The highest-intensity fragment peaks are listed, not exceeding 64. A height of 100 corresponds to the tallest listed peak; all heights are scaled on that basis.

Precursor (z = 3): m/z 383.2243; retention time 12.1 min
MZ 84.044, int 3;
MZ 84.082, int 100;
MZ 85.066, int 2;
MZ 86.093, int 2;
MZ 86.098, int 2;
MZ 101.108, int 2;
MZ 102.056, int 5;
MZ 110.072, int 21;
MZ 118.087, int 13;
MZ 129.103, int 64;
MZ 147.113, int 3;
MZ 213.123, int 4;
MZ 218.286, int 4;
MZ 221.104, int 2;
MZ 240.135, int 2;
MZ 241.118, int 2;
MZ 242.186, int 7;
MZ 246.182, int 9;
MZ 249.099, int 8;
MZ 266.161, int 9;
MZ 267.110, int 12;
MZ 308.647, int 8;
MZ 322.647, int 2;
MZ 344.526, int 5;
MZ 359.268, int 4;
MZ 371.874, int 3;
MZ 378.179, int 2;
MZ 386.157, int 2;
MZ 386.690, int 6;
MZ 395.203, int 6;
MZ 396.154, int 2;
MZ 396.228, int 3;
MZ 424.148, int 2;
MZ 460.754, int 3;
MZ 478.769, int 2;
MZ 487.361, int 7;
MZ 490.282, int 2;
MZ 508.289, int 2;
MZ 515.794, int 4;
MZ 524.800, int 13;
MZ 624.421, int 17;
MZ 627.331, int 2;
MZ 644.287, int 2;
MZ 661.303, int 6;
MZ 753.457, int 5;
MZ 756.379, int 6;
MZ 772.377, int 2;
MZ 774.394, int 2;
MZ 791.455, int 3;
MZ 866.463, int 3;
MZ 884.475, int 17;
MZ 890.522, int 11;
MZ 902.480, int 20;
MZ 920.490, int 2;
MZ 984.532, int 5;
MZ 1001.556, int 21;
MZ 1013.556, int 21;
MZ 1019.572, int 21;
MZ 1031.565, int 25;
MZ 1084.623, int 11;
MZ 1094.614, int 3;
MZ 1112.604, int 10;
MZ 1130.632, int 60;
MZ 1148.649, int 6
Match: KEHEHKLKV, probability 0.99
Theoretical neutral mass: 1146.6509 Da; Error: +0.1 ppm; Explained intensity: 53%; Protein: E3 ubiquitin-protein ligase TRIM9 (TRIM9, Q9C026)
Interpreted peaks:
118.087,y1
246.182,y2
359.268,y3
487.361,y4
624.421,y5
753.457,y6
890.522,y7
1019.572,y8
395.203,b3
661.303,b5
902.480,b7
515.794,b8 2+
1001.556,y8-H2O
240.135,b2-H2O
241.118,b2-NH3
378.179,b3-NH3
644.287,b5-NH3
322.647,b5-NH3 2+
772.377,b6-NH3
386.690,b6-NH3 2+
884.475,b7-H2O
1013.556,b8-NH3
101.108,a1
396.154,internal-EHE
508.289,internal-EHKL
84.044,imm. E-H2O
84.082,imm. K-NH3
86.098,imm. L/I
102.056,imm. E
110.072,imm. H

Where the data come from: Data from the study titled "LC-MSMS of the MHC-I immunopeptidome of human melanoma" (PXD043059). Sample: Homo sapiens. Note that the peptides were measured with no protease digestion. The instrument in this experiment was orbitrap.